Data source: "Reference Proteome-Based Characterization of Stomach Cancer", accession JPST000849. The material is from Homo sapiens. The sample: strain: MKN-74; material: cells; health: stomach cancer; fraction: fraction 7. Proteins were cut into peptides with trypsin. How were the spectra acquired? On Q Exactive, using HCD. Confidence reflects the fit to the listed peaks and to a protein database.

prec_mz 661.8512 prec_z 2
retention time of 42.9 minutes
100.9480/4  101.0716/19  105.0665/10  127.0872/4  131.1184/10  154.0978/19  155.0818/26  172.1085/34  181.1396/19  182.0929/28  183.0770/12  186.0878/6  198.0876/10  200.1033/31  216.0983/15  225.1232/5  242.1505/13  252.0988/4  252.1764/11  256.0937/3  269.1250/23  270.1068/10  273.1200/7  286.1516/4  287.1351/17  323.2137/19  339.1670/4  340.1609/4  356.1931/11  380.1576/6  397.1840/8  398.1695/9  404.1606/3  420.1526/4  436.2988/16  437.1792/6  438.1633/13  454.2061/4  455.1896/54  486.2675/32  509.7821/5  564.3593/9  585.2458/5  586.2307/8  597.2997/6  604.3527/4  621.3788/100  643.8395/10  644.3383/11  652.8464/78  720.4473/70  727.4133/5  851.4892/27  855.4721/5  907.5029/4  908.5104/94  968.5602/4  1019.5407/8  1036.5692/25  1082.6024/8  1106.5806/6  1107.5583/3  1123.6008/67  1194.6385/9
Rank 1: QASQGMVGQLAAR[Label:13C(6)], 99%
Modifications: a heavy SILAC label on R13
Molecular formula: C47[13C]6H93N19O18S
Theoretical neutral mass: 1321.6868 Da
Backbone bonds with an ion: 12 of 12
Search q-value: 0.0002
Protein match: RuvB-like 2 (RUVBL2, Q9Y230)
Location: 41-53
Protein's organism: Homo sapiens
Precursor neutral mass: 1321.688 Da
Peak labels: 101.0716: a1, 172.1085: a2, 181.1396: y1, 182.0929: b2-H2O, 183.0770: b2-NH3, 186.0878: internal QG, 198.0876: internal SQ-H2O, 200.1033: b2, 216.0983: internal SQ, 242.1505: internal QL, 252.1764: y2, 269.1250: b3-H2O, 270.1068: b3-NH3, 273.1200: internal SQG, 287.1351: b3, 323.2137: y3, 397.1840: b4-H2O, 398.1695: b4-NH3, 404.1606: internal SQGM, 436.2988: y4, 454.2061: b5-H2O, 455.1896: b5-NH3, 564.3593: y5, 585.2458: b6-H2O, 586.2307: b6-NH3, 604.3527: y6-NH3, 621.3788: y6, 652.8464: precursor-H2O 2+, 720.4473: y7, 851.4892: y8, 908.5104: y9, 1019.5407: y10-NH3, 1036.5692: y10, 1106.5806: y11-NH3, 1123.6008: y11, 1194.6385: y12